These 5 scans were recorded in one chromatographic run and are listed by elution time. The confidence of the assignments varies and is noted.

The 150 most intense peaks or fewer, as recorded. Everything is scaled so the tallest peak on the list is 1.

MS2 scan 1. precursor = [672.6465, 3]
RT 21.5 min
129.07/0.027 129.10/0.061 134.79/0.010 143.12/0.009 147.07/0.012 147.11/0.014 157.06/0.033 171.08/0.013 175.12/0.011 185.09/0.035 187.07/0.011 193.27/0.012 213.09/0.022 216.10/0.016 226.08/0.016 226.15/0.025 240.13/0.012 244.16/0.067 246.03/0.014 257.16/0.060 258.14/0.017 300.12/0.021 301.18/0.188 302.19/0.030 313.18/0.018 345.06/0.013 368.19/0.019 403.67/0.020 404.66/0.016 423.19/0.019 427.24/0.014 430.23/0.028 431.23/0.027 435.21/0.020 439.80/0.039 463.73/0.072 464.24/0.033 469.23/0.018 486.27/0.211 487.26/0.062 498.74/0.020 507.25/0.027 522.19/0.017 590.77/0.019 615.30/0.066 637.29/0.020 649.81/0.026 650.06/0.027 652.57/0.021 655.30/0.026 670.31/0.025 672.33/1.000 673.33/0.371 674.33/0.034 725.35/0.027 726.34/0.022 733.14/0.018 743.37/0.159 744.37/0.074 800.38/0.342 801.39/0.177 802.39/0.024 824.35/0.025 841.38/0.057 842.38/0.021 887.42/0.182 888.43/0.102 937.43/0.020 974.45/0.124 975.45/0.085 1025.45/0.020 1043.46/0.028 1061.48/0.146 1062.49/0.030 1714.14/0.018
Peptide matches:
* DPSKNQGGGLSSSGAGEGQGPK picked at isotope +1 - 0.90
Mods: none; Monoisotopic mass: 2013.9352 Da; Bond coverage: 14 of 21; Organism: Homo sapiens; Precursor neutral mass: 2014.918 Da (M+1 peak)
Labelled peaks:
y9	800.38
y5	486.27
y3	301.18
y10	887.42
y9+i	801.39
y8	743.37
y12	1061.48
y11	974.45
y10+i	888.43
y11+i	975.45
y8+i	744.37
y2	244.16
y6	615.30
y5+i	487.26
y1-18	129.10
b9	841.38
a2	185.09
y12+i	1062.49
y3+i	302.19
y12-18	1043.46
GA internal	129.07
y8-18	725.35
y7-17	655.30
b6	670.31
b9-17	824.35
y2-18	226.15
b2	213.09
y8-17	726.34
b3	300.12
b9+i	842.38
y10-18^2	435.21
b10-17	937.43
PSK internal	313.18
GLS internal	258.14
SGA internal	216.10
y1	147.11
GLS-18 internal	240.13
GE internal	187.07

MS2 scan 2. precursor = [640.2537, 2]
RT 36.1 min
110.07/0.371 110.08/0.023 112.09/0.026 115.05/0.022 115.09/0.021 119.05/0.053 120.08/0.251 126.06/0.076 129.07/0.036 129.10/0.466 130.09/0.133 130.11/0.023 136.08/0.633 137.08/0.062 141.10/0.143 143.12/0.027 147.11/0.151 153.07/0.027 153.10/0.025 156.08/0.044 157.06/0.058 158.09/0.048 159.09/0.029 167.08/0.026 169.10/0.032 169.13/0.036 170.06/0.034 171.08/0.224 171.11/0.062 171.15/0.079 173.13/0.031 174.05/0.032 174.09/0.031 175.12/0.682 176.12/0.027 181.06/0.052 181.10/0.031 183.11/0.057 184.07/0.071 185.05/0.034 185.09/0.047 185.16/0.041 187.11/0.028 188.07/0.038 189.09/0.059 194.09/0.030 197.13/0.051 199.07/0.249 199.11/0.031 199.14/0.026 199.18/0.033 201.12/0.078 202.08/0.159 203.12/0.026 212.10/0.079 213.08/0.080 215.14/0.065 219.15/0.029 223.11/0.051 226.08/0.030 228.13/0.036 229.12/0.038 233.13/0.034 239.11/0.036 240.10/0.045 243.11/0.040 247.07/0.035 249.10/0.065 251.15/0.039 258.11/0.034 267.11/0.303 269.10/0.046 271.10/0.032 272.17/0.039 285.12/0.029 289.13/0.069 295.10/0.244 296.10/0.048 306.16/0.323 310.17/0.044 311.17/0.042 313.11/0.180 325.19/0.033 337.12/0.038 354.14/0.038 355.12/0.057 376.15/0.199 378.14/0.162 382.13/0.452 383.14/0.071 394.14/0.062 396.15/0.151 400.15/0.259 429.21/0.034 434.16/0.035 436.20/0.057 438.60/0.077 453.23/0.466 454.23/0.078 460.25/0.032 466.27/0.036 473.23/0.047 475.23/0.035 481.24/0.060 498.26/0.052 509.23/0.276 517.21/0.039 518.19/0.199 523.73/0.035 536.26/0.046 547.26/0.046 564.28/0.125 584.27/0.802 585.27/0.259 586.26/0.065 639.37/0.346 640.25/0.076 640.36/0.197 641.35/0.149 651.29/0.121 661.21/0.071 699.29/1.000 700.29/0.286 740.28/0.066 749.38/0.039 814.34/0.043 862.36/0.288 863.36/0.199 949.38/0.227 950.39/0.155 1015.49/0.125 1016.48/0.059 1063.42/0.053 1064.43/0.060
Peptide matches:
* Q[Deamidated]SNSYDMFMR - 0.98
Mods: deamidation on Q1; Monoisotopic mass: 1278.5009 Da; Bond coverage: 8 of 9; Organism: Homo sapiens; Precursor neutral mass: 1278.493 Da
Labelled peaks:
y5	699.29
y4	584.27
y1	175.12
immonium Y	136.08
y3	453.23
y2	306.16
y6	862.36
y5+i	700.29
y4+i	585.27
b4-18	400.15
immonium F	120.08
b2-18	199.07
y7	949.38
y6+i	863.36
b3-18	313.11
SN internal	202.08
y7+i	950.39
y3+i	454.23
SN-18 internal	184.07
y2-17	289.13
immonium Y+i	137.08
y8+i	1064.43
a2	189.09
y3-17	436.20
y8	1063.42
y1-17	158.09
DM internal	247.07
SN-28 internal	174.09
y1+i	176.12
immonium R-17	112.09

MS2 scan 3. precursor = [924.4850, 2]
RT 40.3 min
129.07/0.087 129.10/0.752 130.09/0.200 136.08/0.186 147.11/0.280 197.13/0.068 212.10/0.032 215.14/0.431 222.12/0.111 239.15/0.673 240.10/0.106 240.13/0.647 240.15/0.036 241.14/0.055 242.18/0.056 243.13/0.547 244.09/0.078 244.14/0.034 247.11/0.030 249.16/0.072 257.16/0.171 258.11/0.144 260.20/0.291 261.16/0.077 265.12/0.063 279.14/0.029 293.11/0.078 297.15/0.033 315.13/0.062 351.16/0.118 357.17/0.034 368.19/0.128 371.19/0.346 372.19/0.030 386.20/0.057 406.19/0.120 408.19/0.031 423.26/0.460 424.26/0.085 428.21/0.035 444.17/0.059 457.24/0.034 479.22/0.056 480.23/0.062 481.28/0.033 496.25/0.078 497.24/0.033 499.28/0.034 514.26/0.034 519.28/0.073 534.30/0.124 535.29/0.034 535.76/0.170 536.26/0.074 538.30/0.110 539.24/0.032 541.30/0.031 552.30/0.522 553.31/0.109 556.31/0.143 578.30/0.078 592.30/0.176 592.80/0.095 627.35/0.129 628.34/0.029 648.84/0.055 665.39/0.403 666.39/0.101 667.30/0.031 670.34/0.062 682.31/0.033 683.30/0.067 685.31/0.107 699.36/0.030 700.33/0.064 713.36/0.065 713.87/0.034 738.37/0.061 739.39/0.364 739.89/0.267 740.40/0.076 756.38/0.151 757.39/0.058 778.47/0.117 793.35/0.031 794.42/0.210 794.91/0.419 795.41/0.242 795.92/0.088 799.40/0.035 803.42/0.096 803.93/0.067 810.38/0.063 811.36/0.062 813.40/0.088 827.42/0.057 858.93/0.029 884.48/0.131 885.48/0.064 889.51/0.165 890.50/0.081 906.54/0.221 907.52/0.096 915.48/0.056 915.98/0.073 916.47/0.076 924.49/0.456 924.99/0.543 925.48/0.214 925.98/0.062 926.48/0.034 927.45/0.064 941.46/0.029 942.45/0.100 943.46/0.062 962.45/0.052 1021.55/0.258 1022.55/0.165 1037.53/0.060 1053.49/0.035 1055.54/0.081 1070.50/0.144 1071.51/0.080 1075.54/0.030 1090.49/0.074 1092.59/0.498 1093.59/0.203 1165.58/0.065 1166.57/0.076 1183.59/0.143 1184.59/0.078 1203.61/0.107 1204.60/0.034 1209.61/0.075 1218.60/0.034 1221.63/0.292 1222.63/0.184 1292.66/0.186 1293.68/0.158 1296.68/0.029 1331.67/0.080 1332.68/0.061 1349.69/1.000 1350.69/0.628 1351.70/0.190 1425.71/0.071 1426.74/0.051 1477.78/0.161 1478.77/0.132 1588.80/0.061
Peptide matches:
* LEQKGAEADQIIEYLK - 0.99
Mods: none; Monoisotopic mass: 1846.9676 Da; Bond coverage: 14 of 15; Organism: Homo sapiens; Precursor neutral mass: 1846.955 Da
Labelled peaks:
y12	1349.69
y1-18	129.10
y12+i	1350.69
b2	243.13
prec^2+i	924.99
y4	552.30
y9	1092.59
y3	423.26
prec^2	924.49
a2	215.14
y14-17^2	794.91
y5	665.39
y13^2	739.39
b3	371.19
y10	1221.63
y2	260.20
y1	147.11
y13^2+i	739.89
y8	1021.55
y14-17^2+i	795.41
prec^2+2i	925.48
y14-18^2	794.42
y9+i	1093.59
y1-17	130.09
y12+2i	1351.70
y11	1292.66
immonium Y	136.08
y10+i	1222.63
b11^2	592.30
QK internal	257.16
b10^2	535.76
y8+i	1022.55
y7-17	889.51
y13	1477.78
y11+i	1293.68
b7	756.38
EQ internal	258.11
b10	1070.50
b11	1183.59
b5	556.31
y13+i	1478.77
b6	627.35
EQK-18 internal	368.19
IEY internal	406.19
y6	778.47
b5-18	538.30
y4+i	553.31
EQ-18 internal	240.10
y5+i	666.39
b9	942.45
y14^2	803.42
b11^2+i	592.80
y14-17^2+2i	795.92
GA internal	129.07
y3+i	424.26
y12-18	1331.67
b10+i	1071.51
b11+i	1184.59
DQ internal	244.09
EY internal	293.11
y13^2+2i	740.40
b11-17	1166.57
b10^2+i	536.26
IIEY internal	519.28
prec-17^2	915.98
b13	1425.71
b13^2	713.36
b11-18	1165.58
EY-28 internal	265.12
ADQ internal	315.13
prec^2+3i	925.98
y12-18+i	1332.68
b7-18	738.37
EADQ internal	444.17
b7+i	757.39
b8	827.42
EQK internal	386.20
prec-18^2	915.48
y2-18	242.18
b12^2	648.84
ADQI internal	428.21
b4	499.28
b2+i	244.14
b13^2+i	713.87
DQI internal	357.17
b4-18	481.28
b3+i	372.19
y15-18^2	858.93
b12	1296.68

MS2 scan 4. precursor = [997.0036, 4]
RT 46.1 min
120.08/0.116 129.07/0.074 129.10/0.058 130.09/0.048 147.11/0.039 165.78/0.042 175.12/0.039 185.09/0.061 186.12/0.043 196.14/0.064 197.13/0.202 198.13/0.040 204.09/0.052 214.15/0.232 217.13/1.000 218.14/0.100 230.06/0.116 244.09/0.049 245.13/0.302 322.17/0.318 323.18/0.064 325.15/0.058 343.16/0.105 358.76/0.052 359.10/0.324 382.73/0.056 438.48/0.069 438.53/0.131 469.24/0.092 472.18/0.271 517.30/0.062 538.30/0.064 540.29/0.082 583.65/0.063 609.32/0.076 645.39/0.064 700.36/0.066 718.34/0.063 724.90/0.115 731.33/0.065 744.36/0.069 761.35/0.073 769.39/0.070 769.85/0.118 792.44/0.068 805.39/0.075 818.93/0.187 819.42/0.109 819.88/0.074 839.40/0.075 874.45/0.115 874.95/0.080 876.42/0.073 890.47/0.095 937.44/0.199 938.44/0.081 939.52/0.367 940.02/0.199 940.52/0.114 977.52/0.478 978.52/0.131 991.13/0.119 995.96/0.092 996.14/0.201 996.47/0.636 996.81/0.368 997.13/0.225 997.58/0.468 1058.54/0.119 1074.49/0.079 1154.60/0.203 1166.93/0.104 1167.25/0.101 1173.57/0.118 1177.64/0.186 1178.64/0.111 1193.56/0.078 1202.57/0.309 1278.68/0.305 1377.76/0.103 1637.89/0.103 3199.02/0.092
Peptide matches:
* QIPFPSGTPLHANSMVSEN[Deamidated]VIQSTAVTTVSSGTKEQIK - 0.75
* QIPFPSGTPLHANSMVSENVIQ[Deamidated]STAVTTVSSGTKEQIK - 0.05
Organism: Homo sapiens; Precursor neutral mass: 3983.985 Da
Labelled peaks under the best match:
y9	977.52
y18^2	939.52
b3-17	322.17
y12	1278.68
a2	214.15
y22^2	1154.60
y18^2+i	940.02
y16^2	818.93
y11	1177.64
y9+i	978.52
immonium F	120.08
y14^2	724.90
y17-17^2	874.45
y18^2+2i	940.52
y11+i	1178.64
y13	1377.76
y34^3	1167.25
b4-17	469.24
y17-17^2+i	874.95
b3-17+i	323.18
y5	645.39
y4	517.30
y1-18	129.10
y1-17	130.09
y1	147.11

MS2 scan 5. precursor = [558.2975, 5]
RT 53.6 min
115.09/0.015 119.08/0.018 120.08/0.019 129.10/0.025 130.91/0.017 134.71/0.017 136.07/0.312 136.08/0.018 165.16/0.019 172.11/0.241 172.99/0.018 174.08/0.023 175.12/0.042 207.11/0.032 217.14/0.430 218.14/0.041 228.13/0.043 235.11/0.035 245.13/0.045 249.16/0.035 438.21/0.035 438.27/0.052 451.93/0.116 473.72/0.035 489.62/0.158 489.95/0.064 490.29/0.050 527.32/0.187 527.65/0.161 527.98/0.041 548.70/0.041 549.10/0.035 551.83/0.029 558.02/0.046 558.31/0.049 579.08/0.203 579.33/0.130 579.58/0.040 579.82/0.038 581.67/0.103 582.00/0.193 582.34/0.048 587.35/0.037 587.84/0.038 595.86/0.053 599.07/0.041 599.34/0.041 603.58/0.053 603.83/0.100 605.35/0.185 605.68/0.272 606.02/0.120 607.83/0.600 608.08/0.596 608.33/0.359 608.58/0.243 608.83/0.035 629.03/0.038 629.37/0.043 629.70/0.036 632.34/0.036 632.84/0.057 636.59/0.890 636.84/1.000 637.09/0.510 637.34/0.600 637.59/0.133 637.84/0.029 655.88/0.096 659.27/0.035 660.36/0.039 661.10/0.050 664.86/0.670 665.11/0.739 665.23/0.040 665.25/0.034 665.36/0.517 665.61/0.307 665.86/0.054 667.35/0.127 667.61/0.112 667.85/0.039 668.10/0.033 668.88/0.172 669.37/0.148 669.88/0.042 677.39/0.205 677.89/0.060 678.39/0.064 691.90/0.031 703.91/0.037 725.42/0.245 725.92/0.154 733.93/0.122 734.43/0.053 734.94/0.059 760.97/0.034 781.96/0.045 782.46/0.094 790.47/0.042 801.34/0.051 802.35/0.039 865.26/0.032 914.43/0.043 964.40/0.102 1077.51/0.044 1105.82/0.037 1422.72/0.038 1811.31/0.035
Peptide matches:
* MLDDRGNTAAYLLYAFTRIRSIAR - 0.90
Mods: none; Monoisotopic mass: 2786.4650 Da; Bond coverage: 10 of 23; Organism: Homo sapiens; Precursor neutral mass: 2786.451 Da
Labelled peaks:
a2	217.14
immonium Y	136.07
y15^3+i	605.68
y12-17^2	725.42
y11^2	677.39
y14^3+i	582.00
y13^3	527.32
y15^3	605.35
y11-17^2	668.88
y13^3+i	527.65
y12^3	489.62
y12-17^2+i	725.92
y11-17^2+i	669.37
y12^2	733.93
y15^3+2i	606.02
y11^3	451.93
y14^3	581.67
y11^2+2i	678.39
y12^3+i	489.95
y11^2+i	677.89
y12^2+2i	734.94
y12^2+i	734.43
y10^2	595.86
y12^3+2i	490.29
y14^3+2i	582.34
y13-17^2	781.96
b2	245.13
y1	175.12
y13^2	790.47
a2+i	218.14
y13^3+2i	527.98
b7	802.35
y10-17^2+i	587.84
y16^3	629.03
y10-17^2	587.35
y9-17^2	551.83
immonium F	120.08

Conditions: This one is from Homo sapiens. For digestion, trypsin was used. Fragmented using HCD.